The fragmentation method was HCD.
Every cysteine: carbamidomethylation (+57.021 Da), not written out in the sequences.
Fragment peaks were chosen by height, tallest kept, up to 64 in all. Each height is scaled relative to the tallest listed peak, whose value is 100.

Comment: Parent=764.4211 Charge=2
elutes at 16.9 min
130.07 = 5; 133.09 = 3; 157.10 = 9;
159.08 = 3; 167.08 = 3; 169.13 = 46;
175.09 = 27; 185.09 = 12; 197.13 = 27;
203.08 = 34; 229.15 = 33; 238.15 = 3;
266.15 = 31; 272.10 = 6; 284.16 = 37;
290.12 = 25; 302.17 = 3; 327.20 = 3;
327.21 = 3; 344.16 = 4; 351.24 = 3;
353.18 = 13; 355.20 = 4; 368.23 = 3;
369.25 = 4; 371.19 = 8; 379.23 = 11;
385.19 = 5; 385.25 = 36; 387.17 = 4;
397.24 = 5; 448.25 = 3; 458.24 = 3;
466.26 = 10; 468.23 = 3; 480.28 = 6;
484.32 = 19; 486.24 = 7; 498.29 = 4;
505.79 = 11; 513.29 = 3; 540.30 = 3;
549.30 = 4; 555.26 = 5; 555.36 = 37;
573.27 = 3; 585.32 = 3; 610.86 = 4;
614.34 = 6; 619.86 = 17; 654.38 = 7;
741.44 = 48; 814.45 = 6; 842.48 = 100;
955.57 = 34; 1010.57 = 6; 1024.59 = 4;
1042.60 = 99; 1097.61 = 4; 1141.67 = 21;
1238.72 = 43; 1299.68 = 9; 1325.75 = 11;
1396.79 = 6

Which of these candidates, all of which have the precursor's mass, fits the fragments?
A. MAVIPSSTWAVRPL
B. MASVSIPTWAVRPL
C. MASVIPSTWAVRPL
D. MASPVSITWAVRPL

Final answer: D, MASPVSITWAVRPL. The matched b and y ions number 10 for A, 13 for B, 13 for C and 19 for D.

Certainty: 99%
Annotation: internal SP-28 = 157.10, internal AS = 159.08, internal SP-18 = 167.08, internal PV-28 = 169.13, a2 = 175.09, internal SP = 185.09, internal PV = 197.13, b2 = 203.08, y2 = 229.15, internal SPV-18 = 266.15, b3-18 = 272.10, internal SPV = 284.16, b3 = 290.12, internal SIT = 302.17, internal AVR = 327.21, internal ASPV = 355.20, y3-17 = 368.23, internal SPVS = 371.19, y3 = 385.25, b4 = 387.17, internal PVSI = 397.24, a5 = 458.24, b5-18 = 468.23, y4 = 484.32, b5 = 486.24, internal PVSIT = 498.29, y9-17(2+) = 513.29, b6-18 = 555.26, y5 = 555.36, b6 = 573.27, y11-18(2+) = 610.86, y11(2+) = 619.86, y12-18(2+) = 654.38, y6 = 741.44, y7 = 842.48, y8 = 955.57, y9-18 = 1024.59, y9 = 1042.60, y10 = 1141.67, y11 = 1238.72, b12 = 1299.68, y12 = 1325.75, y13 = 1396.79